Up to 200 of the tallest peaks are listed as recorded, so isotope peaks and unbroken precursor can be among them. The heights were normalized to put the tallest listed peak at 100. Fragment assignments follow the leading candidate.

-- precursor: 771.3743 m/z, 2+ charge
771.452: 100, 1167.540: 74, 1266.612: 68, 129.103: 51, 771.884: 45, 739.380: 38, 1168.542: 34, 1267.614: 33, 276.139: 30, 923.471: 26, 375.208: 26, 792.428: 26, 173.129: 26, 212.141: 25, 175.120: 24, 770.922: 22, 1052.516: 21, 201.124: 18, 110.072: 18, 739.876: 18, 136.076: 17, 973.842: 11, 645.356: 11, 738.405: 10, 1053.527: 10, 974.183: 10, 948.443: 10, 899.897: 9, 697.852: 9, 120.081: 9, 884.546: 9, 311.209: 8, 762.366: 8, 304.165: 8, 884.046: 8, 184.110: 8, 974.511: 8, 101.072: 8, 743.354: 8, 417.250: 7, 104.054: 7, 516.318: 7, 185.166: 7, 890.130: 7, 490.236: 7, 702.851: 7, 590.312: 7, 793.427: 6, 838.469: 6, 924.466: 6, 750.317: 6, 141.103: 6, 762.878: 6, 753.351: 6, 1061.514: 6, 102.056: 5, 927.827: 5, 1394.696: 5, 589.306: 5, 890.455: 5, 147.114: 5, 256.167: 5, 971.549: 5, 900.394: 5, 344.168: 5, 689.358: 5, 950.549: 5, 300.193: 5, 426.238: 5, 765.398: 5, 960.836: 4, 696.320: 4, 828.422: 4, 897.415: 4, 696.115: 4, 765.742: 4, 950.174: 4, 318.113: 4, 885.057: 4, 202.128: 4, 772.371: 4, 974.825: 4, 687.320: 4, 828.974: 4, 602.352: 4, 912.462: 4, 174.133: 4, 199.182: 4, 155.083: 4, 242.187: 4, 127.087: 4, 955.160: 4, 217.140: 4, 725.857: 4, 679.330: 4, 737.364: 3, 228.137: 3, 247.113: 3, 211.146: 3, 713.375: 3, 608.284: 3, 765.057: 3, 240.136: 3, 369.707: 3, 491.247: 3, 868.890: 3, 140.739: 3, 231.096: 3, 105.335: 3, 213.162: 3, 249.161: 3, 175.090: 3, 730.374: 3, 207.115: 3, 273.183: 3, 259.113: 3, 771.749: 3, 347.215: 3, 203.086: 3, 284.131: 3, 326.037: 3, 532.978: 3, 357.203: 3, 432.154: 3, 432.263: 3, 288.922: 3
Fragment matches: 175.120 is y1 +R, 304.165 is y2 +E, 417.250 is y3 +I, 516.318 is y4 +V, 645.356 is y5 +E, 792.428 is y6 +F, 923.471 is y7 +M, 1052.516 is y8 +E, 1167.540 is y9 +D, 1266.612 is y10 +V, 1394.696 is y11 +K, 697.852 is y11^2+, 276.139 is b2 +M(ox)K, 375.208 is b3 +V, 490.236 is b4 +D, 750.317 is b6 +EM, 212.141 is b2-CH4SO, 259.113 is b2-NH3, 311.209 is b3-CH4SO, 426.238 is b4-CH4SO, 347.215 is a3, 762.366 is parent-H2O^2+, 185.166 is int(VI-CO), 213.162 is int(VI), 102.056 is imm(E), 104.054 is imm(M), 120.081 is imm(F), 793.427 is y6 isotope, 924.466 is y7 isotope, 1053.527 is y8 isotope, 1168.542 is y9 isotope, 1267.614 is y10 isotope
Putative peptide: M(ox)KVDEMFEVIER
P(correct): 99%
Other candidates: none
Chemical formula: C66H108N16O22S2
Precursor error: +4.9 ppm
Backbone bonds with an ion: 11 of 11
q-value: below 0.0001
Observed mass: 1540.734 Da

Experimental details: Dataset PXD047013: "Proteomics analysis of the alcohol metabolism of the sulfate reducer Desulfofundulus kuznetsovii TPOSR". Taxonomy: Desulfofundulus sp. TPOSR. Experimental condition: strain: TPOSR (DSM 110707); genome: GCF_011393055.1; material: cells; treatment: lactate (20 mM) as electron donor; time: mid-exponential phase. The enzyme used for digestion was trypsin. Instrument and fragmentation method: Orbitrap Exploris 480, HCD.